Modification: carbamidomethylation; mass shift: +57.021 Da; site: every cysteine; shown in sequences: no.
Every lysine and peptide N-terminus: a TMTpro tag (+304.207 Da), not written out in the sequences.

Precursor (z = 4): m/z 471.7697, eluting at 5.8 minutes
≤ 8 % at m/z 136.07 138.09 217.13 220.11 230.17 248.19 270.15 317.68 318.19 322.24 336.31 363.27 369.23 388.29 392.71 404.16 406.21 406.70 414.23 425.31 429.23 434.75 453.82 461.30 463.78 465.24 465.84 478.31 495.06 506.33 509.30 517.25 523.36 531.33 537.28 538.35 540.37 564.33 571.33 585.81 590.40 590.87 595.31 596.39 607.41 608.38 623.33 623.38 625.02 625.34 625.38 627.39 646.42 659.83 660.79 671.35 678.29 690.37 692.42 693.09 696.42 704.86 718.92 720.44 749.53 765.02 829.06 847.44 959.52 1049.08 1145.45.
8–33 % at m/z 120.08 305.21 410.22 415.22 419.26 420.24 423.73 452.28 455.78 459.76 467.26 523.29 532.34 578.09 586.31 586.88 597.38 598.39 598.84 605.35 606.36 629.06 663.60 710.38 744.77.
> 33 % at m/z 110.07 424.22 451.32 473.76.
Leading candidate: FNGSHVVGSPFK
Match probability: 98%
Not ruled out: none
Monoisotopic mass: 1883.0551 Da
Precursor error: -2.8 ppm
From protein: Filamin-B (FLNB, O75369)
Position in protein: 2361-2372
Protein's organism: Homo sapiens
Neutral mass: 1883.050 Da
Order not fixed by the main ion series: N2-S4, G8-S9
Fragment matches:
451.32,y1
598.39,y2
420.24,y5^2+
452.28,b1
710.38,b4
847.44,b5
424.22,b5^2+
473.76,b6^2+
523.29,b7^2+
595.31,b9^2+
415.22,b5-H2O^2+
465.24,b6-NH3^2+
586.31,b9-H2O^2+
467.26,parent-H2O^4+
110.07,imm H
120.08,imm F
305.21,cleaved tag

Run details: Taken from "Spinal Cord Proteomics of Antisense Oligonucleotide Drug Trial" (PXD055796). Sample origin: Homo sapiens. Sample conditions: run type: fraction series; material: spinal cord tissue; extract: high-pH reversed-phase peptide fraction; fraction: 28. Proteolytic enzyme: trypsin. The spectra come from Orbitrap Astral, and fragmentation was by HCD.